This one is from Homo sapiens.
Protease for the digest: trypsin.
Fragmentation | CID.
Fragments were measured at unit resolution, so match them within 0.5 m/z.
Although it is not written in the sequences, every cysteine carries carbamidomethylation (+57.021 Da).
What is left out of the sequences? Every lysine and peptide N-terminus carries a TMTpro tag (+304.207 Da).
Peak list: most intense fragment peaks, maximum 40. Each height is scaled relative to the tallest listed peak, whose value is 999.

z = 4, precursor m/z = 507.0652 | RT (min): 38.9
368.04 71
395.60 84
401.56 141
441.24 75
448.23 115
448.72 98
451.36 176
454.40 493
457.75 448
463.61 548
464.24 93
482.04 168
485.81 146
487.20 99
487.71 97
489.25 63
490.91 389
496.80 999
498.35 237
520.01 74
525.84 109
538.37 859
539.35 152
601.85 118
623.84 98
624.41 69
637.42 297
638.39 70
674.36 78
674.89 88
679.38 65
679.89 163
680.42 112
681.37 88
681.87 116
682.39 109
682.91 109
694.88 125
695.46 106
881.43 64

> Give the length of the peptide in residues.
The peptide has 9 residues.

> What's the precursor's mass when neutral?
It comes to 2024.232 Da, via (m/z − 1.00728) × 4.

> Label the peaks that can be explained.
* 496.80 = b7³⁺
* 538.37 = y2
* 463.61 = b6³⁺
* 637.42 = y3
* 451.36 = y1
* 539.35 = y2 isotope
* 694.88 = b6²⁺
* 601.85 = b5²⁺
* 525.84 = b8³⁺
* 520.01 = y6²⁺
* 368.04 = b4³⁺
* 638.39 = y3 isotope

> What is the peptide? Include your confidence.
{"KHINTWVSK": "95%"}